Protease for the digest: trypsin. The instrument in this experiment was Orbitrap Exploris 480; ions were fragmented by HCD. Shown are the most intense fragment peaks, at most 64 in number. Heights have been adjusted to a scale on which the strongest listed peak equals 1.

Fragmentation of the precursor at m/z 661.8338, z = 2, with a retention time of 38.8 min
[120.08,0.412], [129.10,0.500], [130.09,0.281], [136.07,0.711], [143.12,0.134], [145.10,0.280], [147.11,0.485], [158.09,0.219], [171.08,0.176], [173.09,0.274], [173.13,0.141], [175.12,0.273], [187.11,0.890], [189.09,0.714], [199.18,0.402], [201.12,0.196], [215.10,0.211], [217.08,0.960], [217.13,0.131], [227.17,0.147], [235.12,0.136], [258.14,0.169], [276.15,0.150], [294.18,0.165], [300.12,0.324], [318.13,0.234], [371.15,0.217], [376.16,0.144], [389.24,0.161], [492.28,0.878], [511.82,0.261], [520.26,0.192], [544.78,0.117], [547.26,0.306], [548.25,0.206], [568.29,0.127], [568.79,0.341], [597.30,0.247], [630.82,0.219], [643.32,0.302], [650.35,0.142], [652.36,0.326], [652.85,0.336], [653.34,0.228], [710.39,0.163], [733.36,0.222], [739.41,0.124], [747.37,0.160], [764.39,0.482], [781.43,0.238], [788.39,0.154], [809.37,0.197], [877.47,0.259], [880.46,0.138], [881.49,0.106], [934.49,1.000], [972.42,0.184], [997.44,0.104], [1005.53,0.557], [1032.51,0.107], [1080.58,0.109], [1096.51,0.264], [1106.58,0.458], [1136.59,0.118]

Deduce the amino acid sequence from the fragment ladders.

In neutral form, the 2+ precursor at m/z 661.8338 has a mass of 1321.653 Da.

We read the y series from the C-terminus, starting from water plus a proton (19.018):
y1 147.11: +128.09 = K
y2 276.15: +129.04 = E
y3 389.24: +113.09 = L/I
y5 650.35: +261.11 = a gap consistent with F + N
y6 764.39: +114.04 = N
y7 877.47: +113.08 = L/I
y8 934.49: +57.02 = G
y9 1005.53: +71.04 = A
y10 1106.58: +101.05 = T
From the final y ion to the full peptide (MH+): 216.08 = a gap consistent with D + T, or E + S

The b ladder begins at 1.007 (a proton) and is read from the N-terminus:
b2 217.08: +216.07 = a gap consistent with D + T, or E + S
b3 318.13: +101.05 = T

Putting the steps together: [216.07 Da]TAGLN[261.11 Da]LEK. This is not a full sequence. L = Leu or Ile.

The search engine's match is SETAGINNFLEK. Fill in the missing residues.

SE weighs 216.075, for the gap of 216.07.
NF weighs 261.111, for the gap of 261.11.
The peptide's calculated mass is 1321.651 Da.

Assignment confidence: very high, 99%
Matched peaks: y1 +K = 147.11; y2 +E = 276.15; y3 +L = 389.24; y5 +NF = 650.35; y6 +N = 764.39; y7 +I = 877.47; y8 +G = 934.49; y9 +A = 1005.53; y10 +T = 1106.58; b2 +SE = 217.08; b3 +T = 318.13; y1-H2O = 129.10; y1-NH3 = 130.09; y2-H2O = 258.14; y6-NH3 = 747.37; b3-H2O = 300.12; b4-H2O = 371.15; a2 = 189.09; internal NNF = 376.16; imm F = 120.08